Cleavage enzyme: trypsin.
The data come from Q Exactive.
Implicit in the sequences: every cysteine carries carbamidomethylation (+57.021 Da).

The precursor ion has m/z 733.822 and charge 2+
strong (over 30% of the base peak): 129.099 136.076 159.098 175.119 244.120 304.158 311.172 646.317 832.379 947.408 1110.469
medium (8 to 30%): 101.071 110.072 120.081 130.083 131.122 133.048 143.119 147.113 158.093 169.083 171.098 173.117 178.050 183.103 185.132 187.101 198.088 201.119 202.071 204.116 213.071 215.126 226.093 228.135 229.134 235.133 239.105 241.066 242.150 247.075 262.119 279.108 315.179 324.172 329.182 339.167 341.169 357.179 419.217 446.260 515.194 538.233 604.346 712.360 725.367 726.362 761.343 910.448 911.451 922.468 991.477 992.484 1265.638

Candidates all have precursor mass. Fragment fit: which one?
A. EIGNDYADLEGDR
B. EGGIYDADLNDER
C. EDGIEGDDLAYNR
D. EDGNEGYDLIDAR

B, that is, EGGIYDADLNDER. The counts of b and y ions that match are 1 for A, 8 for B, 1 for C and 2 for D.

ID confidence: 0.99
Peaks accounted for: Imm-Y 136.076, y1-NH3 158.093, y1 175.119, internal-GGI 228.135, y2 304.158, a4 329.182, b4-H2O 339.167, b4 357.179, y5 646.317, y6 761.343, y7 832.379, y8 947.408, y9 1110.469